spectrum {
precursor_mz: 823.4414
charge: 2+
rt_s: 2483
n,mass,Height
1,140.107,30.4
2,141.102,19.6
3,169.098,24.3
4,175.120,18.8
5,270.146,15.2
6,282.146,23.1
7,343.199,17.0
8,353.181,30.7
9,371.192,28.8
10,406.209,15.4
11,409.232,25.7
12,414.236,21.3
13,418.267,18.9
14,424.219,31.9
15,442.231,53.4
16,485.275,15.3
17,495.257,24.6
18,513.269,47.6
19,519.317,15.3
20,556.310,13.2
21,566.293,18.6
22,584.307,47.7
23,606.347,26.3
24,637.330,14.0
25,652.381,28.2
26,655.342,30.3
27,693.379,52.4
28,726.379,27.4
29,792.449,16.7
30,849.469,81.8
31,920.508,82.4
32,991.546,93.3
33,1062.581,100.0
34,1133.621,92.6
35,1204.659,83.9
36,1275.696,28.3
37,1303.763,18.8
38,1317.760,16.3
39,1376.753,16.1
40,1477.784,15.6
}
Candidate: APTTAAAAAAGVSSTK[+56.0262]SK, fairly high, 90%
Elemental formula: C69H120N20O26; Explained intensity: 87%; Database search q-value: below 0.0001; Precursor neutral mass: 1644.868 Da; Residues whose order the peaks leave open: A1-P2, K16-K18
Annotated peaks: y3 (418.27) | y4 (519.32) | y5 (606.35) | y6 (693.38) | y7 (792.45) | y8 (849.47) | y9 (920.51) | y10 (991.55) | y11 (1062.58) | y12 (1133.62) | y13 (1204.66) | y14 (1275.70) | y15 (1376.75) | y16 (1477.78) | b2 (169.10) | b3 (270.15) | b4 (371.19) | b5 (442.23) | b6 (513.27) | b7 (584.31) | b8 (655.34) | b9 (726.38) | b4-H2O (353.18) | b5-H2O (424.22) | b6-H2O (495.26) | b7-H2O (566.29) | b8-H2O (637.33) | a2 (141.10) | a4 (343.20) | a5 (414.24) | a6 (485.28) | a7 (556.31)

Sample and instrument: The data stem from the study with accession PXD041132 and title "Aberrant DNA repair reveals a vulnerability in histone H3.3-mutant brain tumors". Organism: Homo sapiens. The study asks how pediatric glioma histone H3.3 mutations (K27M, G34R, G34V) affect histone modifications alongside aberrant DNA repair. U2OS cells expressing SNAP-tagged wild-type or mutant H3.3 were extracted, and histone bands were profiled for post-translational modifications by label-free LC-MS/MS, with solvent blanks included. Protease: trypsin. Mass spectrometer: Q Exactive HF. Fragmentation method: HCD.